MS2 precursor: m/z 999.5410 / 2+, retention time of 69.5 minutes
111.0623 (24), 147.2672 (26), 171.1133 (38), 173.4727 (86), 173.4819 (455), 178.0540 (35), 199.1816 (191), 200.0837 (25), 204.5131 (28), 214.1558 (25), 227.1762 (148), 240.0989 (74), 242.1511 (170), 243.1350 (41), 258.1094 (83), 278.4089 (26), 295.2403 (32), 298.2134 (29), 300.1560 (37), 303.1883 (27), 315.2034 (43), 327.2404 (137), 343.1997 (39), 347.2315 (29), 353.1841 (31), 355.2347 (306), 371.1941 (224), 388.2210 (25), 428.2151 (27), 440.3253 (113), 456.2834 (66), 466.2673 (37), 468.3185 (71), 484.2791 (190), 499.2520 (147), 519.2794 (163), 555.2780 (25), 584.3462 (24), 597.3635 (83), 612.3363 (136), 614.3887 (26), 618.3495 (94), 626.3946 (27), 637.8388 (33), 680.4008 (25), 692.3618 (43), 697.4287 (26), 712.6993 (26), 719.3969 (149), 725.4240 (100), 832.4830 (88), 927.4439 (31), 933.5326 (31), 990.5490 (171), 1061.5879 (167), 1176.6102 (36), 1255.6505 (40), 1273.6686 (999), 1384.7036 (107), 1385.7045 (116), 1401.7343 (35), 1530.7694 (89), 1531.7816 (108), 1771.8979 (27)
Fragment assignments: 171.1133 -> GL internal, 199.1816 -> a(2), 227.1762 -> b(2), 240.0989 -> EQ-H2O internal, 242.1511 -> IAG internal, 243.1350 -> LE internal, 258.1094 -> EQ internal, 298.2134 -> b(3), 300.1560 -> GLE internal, 327.2404 -> a(4), 343.1997 -> AGTL internal, 347.2315 -> y(3), 353.1841 -> LEQ-H2O internal, 355.2347 -> b(4), 371.1941 -> LEQ internal, 428.2151 -> GLEQ internal, 440.3253 -> a(5), 468.3185 -> b(5), 519.2794 -> y(5), 555.2780 -> PDAGTL internal, 597.3635 -> b(6), 618.3495 -> y(6), 692.3618 -> y(14)-H2O++, 697.4287 -> a(7), 719.3969 -> y(7), 725.4240 -> b(7), 832.4830 -> y(8), 933.5326 -> y(9), 990.5490 -> y(10), 1061.5879 -> y(11), 1176.6102 -> y(12), 1255.6505 -> y(13)-H2O, 1273.6686 -> y(13), 1384.7036 -> y(14)-NH3, 1385.7045 -> y(14)-NH3 13C, 1401.7343 -> y(14), 1530.7694 -> y(15), 1531.7816 -> y(15) 13C, 1771.8979 -> y(18)
Assignment: IIAGLEQPDAGTLTVGDTVK, 99%
PTMs: none; Molecular formula: C87H148N22O31; Monoisotopic mass: 1997.0681 Da; Backbone bonds with an ion: 15 of 19; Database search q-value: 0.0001; Organism: Nitratidesulfovibrio vulgaris; Neutral mass: 1997.067 Da; Order not fixed by the main ion series: G16-D17, T18-K20

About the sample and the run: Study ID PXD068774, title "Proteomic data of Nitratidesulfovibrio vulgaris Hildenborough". The specimen is from Nitratidesulfovibrio vulgaris str. Hildenborough. Sample conditions: strain: Hildenborough DSM 644; material: whole cell pellet; treatment: no sulfamethoxazole; dose: 0 µM; medium: hydrogen, acetate, sulfate; time: day 31, late stationary phase; extract: tryptic digest of crude extract. Digestion was done with trypsin. Instrument: Orbitrap Fusion, HCD.